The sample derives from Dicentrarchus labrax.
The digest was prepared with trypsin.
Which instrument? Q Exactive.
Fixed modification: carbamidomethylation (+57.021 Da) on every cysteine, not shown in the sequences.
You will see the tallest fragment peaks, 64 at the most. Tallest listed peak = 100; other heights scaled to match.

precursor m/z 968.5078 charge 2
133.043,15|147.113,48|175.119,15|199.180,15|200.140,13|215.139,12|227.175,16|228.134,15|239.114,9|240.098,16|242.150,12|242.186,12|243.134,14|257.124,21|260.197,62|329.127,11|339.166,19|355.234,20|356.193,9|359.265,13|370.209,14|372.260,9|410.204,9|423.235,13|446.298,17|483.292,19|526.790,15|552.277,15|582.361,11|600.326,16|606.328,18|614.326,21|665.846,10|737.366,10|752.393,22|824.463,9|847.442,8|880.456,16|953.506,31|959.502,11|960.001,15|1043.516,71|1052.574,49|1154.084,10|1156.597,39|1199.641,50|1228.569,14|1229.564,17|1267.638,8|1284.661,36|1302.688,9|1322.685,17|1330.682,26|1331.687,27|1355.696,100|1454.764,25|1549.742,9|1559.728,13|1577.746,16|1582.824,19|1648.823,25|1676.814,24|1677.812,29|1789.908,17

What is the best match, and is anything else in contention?
ELNTRPLEVFMCSVLK (confidence 99%)

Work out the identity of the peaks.
ion	m/z
y1+	147.113
y2+	260.197
y3+	359.265
y4+	446.298
y5+	606.328
y6+	737.366
y11+	1322.685
y14++	847.442
b2+	243.134
b5+	614.326
b7+	824.463
b8+	953.506
b9+	1052.574
b9++	526.790
b10+	1199.641
b10++	600.326
b11+	1330.682
b11++	665.846
b13+	1577.746
b14+	1676.814
b15+	1789.908
y2-H2O+	242.186
b3-H2O+	339.166
b13-H2O+	1559.728
a2+	215.139
a11+	1302.688
a13+	1549.742
a14+	1648.823
precursor-H2O++	959.502
precursor-NH3++	960.001
internal LN-CO	200.140
internal LN	228.134
Imm-C(cam)	133.043
b11+ isotope	1331.687
b14+ isotope	1677.812
Probable second peptide in the scan: LLQQVAQIYQSIEFTR, charge 2, m/z 969.03; its peaks: y1+ 175.119, b2+ 227.175, b3+ 355.234, y3+ 423.235, b4+ 483.292, y4+ 552.277, b5+ 582.361, y6+ 752.393, y7+ 880.456, y8+ 1043.516, y9+ 1156.597, y10+ 1284.661, y11+ 1355.696, y12+ 1454.764, y13+ 1582.824